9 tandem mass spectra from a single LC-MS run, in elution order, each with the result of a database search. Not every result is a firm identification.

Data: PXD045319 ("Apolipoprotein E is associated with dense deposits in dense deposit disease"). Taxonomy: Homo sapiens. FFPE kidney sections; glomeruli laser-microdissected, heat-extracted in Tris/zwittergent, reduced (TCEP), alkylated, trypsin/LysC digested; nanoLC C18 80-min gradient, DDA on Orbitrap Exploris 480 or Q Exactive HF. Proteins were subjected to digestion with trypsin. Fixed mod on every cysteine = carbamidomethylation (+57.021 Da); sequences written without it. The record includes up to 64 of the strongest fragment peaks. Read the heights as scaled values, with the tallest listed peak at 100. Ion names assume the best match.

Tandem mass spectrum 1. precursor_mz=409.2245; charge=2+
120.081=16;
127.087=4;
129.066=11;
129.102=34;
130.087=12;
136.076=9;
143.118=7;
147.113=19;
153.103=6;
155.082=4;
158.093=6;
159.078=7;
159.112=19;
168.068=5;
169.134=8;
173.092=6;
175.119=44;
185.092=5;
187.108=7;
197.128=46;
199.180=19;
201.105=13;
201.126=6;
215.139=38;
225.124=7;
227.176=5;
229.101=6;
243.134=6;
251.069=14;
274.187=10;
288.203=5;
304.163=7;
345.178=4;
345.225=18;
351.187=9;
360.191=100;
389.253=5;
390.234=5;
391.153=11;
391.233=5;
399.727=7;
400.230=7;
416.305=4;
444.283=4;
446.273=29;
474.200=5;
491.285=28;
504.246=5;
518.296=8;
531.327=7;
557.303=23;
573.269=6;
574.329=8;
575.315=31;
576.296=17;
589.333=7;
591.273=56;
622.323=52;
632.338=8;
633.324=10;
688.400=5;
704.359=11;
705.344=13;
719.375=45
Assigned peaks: 158.093 [y(1)-17], 175.119 [y(1)], 215.139 [a(2)], 225.124 [b(2)-18], 243.134 [b(2)], 288.203 [y(2)], 389.253 [y(3)], 446.273 [y(4)], 557.303 [y(5)-18], 575.315 [y(5)], 688.400 [y(6)]
Best hit: ELEGTLR (65%); or ELEATVR (30%)
The fragments do not clearly separate these candidates.

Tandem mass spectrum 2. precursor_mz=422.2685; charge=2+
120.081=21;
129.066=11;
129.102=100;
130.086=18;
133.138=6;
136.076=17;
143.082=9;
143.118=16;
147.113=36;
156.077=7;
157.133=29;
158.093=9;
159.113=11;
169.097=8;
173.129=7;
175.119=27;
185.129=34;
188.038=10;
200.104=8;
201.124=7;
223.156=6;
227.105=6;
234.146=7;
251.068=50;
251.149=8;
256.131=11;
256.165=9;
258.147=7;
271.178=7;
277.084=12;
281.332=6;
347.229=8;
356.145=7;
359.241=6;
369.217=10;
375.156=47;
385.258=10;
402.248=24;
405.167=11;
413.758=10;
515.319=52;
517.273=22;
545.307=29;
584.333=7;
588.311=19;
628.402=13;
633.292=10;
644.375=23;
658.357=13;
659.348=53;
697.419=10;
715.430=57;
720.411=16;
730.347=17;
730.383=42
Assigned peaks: 129.102 [y(1)-18], 130.086 [y(1)-17], 147.113 [y(1)], 201.124 [y(4)-17^2+], 256.131 [int(PAS)], 347.229 [y(3)], 413.758 [p-17^2+], 515.319 [y(5)], 584.333 [b(6)], 628.402 [y(6)], 697.419 [b(7)], 715.430 [y(7)]
Best hit: KSLPASLK (99%)

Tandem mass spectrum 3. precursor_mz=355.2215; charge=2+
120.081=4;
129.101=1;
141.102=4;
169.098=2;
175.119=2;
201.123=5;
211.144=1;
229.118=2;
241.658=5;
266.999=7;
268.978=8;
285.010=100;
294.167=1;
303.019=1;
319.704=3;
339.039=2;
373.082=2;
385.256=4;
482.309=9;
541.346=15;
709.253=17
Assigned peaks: 141.102 [a(2)], 169.098 [b(2)], 175.119 [y(1)], 319.704 [y(6)^2+], 541.346 [y(5)]
Best hit: APPLVGR (90%)

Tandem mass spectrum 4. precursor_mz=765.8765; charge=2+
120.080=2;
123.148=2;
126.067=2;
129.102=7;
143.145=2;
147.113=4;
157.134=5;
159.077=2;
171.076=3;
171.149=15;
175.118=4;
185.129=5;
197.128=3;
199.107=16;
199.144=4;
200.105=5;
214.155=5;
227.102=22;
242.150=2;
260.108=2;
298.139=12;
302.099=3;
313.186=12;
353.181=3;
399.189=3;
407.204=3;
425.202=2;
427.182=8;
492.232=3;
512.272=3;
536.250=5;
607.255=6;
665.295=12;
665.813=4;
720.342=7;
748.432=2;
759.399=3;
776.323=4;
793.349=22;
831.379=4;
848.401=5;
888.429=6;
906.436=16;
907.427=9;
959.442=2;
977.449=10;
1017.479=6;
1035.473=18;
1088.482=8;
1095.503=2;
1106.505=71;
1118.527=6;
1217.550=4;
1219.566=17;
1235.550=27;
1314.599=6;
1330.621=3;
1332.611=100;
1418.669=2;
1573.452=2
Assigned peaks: 171.149 [a(2)], 175.118 [y(1)], 197.128 [int(VP)], 199.107 [int(PE-28)], 199.144 [b(2)], 214.155 [int(LQ-28)], 227.102 [int(PE)], 242.150 [int(LQ)], 298.139 [int(PEA)], 407.204 [y(3)], 427.182 [int(PEAE)], 536.250 [y(4)], 665.295 [y(5)], 776.323 [y(6)-17], 793.349 [y(6)], 888.429 [y(7)-18], 906.436 [y(7)], 1017.479 [y(8)-18], 1035.473 [y(8)], 1106.505 [y(9)], 1217.550 [y(10)-18], 1235.550 [y(10)], 1314.599 [y(11)-18], 1332.611 [y(11)]
Best hit: VVPEAELQEETMR (99%)

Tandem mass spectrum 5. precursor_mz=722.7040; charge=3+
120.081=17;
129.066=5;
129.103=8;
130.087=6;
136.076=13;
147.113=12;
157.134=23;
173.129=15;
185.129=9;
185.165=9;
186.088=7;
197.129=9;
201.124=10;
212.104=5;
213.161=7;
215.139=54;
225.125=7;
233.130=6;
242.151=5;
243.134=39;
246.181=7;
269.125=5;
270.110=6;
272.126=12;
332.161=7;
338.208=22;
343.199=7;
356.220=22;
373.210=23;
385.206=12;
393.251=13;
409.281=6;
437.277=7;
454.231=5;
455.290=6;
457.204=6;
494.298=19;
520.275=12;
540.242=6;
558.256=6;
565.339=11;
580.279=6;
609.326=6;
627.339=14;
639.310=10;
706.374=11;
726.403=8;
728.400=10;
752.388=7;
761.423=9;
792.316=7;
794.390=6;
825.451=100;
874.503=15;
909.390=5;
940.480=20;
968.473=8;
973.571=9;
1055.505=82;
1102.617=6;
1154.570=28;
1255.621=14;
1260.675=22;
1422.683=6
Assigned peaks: 120.081 [immonium F], 129.103 [y(1)-18], 130.087 [y(1)-17], 136.076 [immonium Y], 147.113 [y(1)], 173.129 [int(TV-28)], 185.165 [int(LV-28)], 186.088 [int(GQ)], 197.129 [y(3)^2+], 201.124 [int(TV)], 213.161 [int(LV)], 215.139 [a(2)], 225.125 [b(2)-18], 243.134 [b(2)], 246.181 [y(2)], 272.126 [int(VGD)], 332.161 [int(PYA)], 338.208 [b(3)-18], 356.220 [b(3)], 385.206 [int(LVGD)], 393.251 [y(3)], 437.277 [b(4)-18], 455.290 [b(4)], 494.298 [y(4)], 565.339 [y(5)], 580.279 [int(PYATF)], 609.326 [b(6)-18], 627.339 [b(6)], 726.403 [b(7)], 728.400 [y(6)], 825.451 [y(7)], 940.480 [y(8)], 1055.505 [y(9)], 1154.570 [y(10)], 1255.621 [y(11)], 1422.683 [y(13)-18]
Best hit: EILVGDVGQTVDDPYATFVK (99%)
Probably co-isolated: ALGTEVIQLFPEK, charge 2, m/z 722.91; its peaks: 185.129 [b(2)], 242.151 [b(3)], 343.199 [b(4)], 373.210 [y(3)], 520.275 [y(4)], 761.423 [y(6)], 874.503 [y(7)], 973.571 [y(8)], 1102.617 [y(9)]

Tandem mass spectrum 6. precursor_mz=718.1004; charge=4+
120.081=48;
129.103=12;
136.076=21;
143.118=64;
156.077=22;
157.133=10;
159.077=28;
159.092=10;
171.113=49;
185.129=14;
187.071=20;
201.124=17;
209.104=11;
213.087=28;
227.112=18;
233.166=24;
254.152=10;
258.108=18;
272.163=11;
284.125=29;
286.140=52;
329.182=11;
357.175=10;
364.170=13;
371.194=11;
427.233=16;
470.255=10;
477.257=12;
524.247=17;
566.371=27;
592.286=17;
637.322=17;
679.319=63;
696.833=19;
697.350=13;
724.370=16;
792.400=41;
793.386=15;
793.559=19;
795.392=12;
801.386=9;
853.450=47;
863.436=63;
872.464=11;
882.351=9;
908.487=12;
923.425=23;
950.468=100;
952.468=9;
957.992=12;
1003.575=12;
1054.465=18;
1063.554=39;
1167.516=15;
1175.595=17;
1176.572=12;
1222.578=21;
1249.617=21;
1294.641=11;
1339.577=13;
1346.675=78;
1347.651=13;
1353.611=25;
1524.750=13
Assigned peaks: no ion series assigned
Best hit: no confident match

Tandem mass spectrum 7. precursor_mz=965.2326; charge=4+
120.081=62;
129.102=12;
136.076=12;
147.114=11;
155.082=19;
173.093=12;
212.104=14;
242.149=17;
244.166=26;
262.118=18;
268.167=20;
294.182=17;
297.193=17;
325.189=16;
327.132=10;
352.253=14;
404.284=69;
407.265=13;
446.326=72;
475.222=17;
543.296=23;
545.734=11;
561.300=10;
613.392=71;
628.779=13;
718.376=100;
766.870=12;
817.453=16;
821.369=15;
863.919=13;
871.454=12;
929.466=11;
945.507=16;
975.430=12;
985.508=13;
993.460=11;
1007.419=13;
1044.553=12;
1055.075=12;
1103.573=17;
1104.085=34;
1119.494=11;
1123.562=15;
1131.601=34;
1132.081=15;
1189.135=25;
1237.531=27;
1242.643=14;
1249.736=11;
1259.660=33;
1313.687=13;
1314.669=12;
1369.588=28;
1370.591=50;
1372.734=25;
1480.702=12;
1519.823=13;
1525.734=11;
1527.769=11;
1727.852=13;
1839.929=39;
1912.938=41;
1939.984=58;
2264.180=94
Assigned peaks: 120.081 [immonium F], 129.102 [y(1)-18], 147.114 [y(1)], 212.104 [int(GPG)], 268.167 [int(IGP)], 294.182 [y(2)], 325.189 [int(IGPG)], 327.132 [b(3)], 407.265 [y(3)], 545.734 [b(10)-18^2+], 821.369 [b(7)], 863.919 [y(14)^2+], 1007.419 [b(9)], 1103.573 [y(19)^2+], 1123.562 [y(20)-17^2+], 1132.081 [y(20)^2+], 1237.531 [b(11)-18], 1313.687 [y(10)], 1369.588 [b(12)], 1525.734 [y(12)], 1839.929 [y(15)]
Best hit: DPNPM[+15.9949]HIDATFNIIGPGIVLSNPDRPCHQIDLFK (90%)

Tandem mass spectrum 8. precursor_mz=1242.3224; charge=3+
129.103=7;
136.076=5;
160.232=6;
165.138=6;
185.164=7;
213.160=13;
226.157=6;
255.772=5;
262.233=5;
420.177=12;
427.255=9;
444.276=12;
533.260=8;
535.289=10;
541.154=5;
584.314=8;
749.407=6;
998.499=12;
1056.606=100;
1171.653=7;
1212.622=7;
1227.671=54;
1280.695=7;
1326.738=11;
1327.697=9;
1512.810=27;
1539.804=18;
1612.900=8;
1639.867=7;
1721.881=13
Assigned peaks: 129.103 [y(1)-18], 185.164 [a(2)], 213.160 [b(2)], 427.255 [b(4)], 535.289 [y(4)], 584.314 [b(11)^2+], 749.407 [y(6)], 1056.606 [y(9)], 1227.671 [y(11)], 1280.695 [b(12)], 1326.738 [y(12)], 1512.810 [y(13)], 1539.804 [b(15)], 1721.881 [b(17)-18]
Best hit: IVVDPKPTTTDIGSDVTLTCVWVGNPPLTLTWTK (90%)

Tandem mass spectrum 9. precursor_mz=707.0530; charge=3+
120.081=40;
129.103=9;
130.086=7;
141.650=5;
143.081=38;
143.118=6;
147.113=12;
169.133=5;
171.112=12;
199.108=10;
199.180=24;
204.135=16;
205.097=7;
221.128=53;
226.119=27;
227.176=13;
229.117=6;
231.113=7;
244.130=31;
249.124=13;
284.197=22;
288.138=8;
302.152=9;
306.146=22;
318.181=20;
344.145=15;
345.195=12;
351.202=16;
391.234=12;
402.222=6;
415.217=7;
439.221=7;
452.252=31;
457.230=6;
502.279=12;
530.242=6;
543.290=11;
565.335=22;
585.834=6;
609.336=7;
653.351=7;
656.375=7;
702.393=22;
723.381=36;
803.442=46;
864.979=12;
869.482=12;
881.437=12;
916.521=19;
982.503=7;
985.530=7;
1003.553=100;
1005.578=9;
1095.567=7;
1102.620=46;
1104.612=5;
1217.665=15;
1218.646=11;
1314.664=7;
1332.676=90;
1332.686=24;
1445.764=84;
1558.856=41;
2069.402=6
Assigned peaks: 120.081 [immonium F], 129.103 [y(1)-18], 130.086 [y(1)-17], 143.081 [b(2)], 143.118 [int(GL-28)], 147.113 [y(1)], 171.112 [int(GL)], 199.180 [int(LI-28)], 204.135 [y(2)], 205.097 [int(FG)], 221.128 [int(TF-28)], 226.119 [b(3)-18], 227.176 [int(LI)], 229.117 [int(LD)], 231.113 [int(TF-18)], 244.130 [b(3)], 249.124 [int(TF)], 284.197 [int(GLI)], 306.146 [int(TFG)], 318.181 [int(FGL)], 344.145 [int(LDD)], 351.202 [y(3)], 402.222 [y(7)^2+], 415.217 [int(DVSL)], 452.252 [y(4)], 457.230 [int(ILDD)], 502.279 [y(9)^2+], 543.290 [b(6)-18], 565.335 [y(5)], 609.336 [y(11)^2+], 656.375 [b(7)-18], 702.393 [y(6)], 723.381 [y(13)^2+], 803.442 [y(7)], 864.979 [y(16)^2+], 916.521 [y(8)], 985.530 [y(9)-18], 1003.553 [y(9)], 1102.620 [y(10)], 1217.665 [y(11)], 1314.664 [y(12)-18], 1332.676 [y(12)], 1445.764 [y(13)], 1558.856 [y(14)]
Best hit: AATFGLILDDVSLTHLTFGK (99%)